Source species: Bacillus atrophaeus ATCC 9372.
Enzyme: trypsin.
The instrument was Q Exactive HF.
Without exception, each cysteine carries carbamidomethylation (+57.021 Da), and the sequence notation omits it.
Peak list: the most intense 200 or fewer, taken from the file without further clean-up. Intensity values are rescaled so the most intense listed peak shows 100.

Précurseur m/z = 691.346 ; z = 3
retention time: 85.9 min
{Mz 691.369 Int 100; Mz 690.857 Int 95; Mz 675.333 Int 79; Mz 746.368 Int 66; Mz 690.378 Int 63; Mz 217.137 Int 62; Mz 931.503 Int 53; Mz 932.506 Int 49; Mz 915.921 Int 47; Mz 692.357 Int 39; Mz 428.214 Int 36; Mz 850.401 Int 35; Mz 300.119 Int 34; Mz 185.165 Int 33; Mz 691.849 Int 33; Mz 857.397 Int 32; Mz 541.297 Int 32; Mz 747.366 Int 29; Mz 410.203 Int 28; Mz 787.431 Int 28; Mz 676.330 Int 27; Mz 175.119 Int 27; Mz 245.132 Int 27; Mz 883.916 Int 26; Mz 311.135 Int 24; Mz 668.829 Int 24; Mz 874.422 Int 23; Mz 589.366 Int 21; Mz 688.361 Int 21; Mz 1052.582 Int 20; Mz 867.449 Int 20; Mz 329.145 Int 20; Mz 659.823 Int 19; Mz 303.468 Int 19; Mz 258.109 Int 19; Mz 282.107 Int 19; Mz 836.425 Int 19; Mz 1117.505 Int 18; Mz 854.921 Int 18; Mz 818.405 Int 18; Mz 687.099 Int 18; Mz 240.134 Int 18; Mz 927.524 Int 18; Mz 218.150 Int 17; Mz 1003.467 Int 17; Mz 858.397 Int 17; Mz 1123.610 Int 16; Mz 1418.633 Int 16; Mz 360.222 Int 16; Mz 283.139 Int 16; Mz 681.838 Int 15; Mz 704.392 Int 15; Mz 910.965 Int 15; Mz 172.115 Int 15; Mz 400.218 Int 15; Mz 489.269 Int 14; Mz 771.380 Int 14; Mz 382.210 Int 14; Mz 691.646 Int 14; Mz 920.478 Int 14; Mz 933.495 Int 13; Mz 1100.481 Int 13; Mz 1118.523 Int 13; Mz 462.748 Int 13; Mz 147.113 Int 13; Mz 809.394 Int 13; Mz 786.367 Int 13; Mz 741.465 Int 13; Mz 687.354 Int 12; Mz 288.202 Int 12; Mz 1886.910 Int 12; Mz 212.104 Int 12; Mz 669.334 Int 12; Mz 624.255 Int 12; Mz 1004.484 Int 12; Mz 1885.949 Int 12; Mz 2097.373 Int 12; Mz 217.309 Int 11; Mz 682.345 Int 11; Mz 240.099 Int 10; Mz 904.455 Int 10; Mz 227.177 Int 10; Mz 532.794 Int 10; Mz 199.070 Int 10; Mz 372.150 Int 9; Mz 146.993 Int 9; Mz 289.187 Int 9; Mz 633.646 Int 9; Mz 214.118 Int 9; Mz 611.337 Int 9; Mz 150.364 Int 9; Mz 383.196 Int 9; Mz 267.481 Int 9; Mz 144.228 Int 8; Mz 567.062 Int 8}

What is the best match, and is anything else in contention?
EGAAVIISDVNEQAGEEAAAK 99%

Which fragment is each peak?
147.113  y1
218.150  y2
289.187  y3
360.222  y4
489.269  y5
675.333  y7
746.368  y8
874.422  y9
1003.467  y10
1117.505  y11
1418.633  y14
1885.949  y19
258.109  b3
329.145  b4
428.214  b5
541.297  b6
857.397  y9-NH3
1100.481  y11-NH3
240.099  b3-H2O
311.135  b4-H2O
410.203  b5-H2O
400.218  a5
214.118  int AAA
372.150  int NEQ
676.330  y7 13C
747.366  y8 13C
858.397  y9-NH3 13C

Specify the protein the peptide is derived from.
3-hydroxybutyrate dehydrogenase (BATR1942_17505, A0ABM5M2P7), residues 30 to 50.